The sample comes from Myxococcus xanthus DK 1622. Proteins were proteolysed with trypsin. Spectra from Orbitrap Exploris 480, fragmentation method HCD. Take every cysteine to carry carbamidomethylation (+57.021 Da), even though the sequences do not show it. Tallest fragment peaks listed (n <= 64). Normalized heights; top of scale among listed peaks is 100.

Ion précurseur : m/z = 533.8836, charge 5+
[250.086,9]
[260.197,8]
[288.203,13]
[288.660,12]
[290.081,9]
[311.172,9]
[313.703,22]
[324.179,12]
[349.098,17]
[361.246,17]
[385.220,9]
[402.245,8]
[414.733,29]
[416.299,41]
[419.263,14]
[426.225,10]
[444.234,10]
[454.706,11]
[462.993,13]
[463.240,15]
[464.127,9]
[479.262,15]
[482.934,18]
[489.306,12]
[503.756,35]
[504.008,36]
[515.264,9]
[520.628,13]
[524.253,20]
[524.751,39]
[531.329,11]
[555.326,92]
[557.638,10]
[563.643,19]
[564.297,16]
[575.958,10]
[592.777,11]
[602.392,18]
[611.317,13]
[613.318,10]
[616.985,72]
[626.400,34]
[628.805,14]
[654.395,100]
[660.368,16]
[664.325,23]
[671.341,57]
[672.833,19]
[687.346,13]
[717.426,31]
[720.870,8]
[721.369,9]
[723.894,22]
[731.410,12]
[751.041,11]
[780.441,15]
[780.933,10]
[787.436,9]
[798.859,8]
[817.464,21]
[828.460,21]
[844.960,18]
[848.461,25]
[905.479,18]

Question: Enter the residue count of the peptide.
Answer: 22 residues long.

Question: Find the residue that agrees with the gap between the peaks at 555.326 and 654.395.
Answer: The two peaks differ by 99.069; this matches valine (V), residue mass 99.068.

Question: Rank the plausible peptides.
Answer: VRELGVYCEIHRPDLPAEDIRK (near certain)

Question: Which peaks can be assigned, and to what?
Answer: y3 = 416.299 | y4 = 531.329 | y5 = 660.368 | y6 = 731.410 | y7 = 828.460 | y7++ = 414.733 | y12++ = 723.894 | y12+++ = 482.934 | y13++ = 780.441 | y13+++ = 520.628 | y14++ = 844.960 | y14+++ = 563.643 | y15+++ = 616.985 | y16+++ = 671.341 | b3 = 385.220 | b5 = 555.326 | b6 = 654.395 | b7 = 817.464 | b15+++ = 613.318 | a6 = 626.400 | int CE = 290.081

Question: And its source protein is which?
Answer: GMP synthase [glutamine-hydrolyzing] (guaA, Q1D5W6), residues 25 to 46.

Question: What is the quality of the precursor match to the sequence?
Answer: The mass error is +0.4 ppm, as the calculated m/z is 533.8834.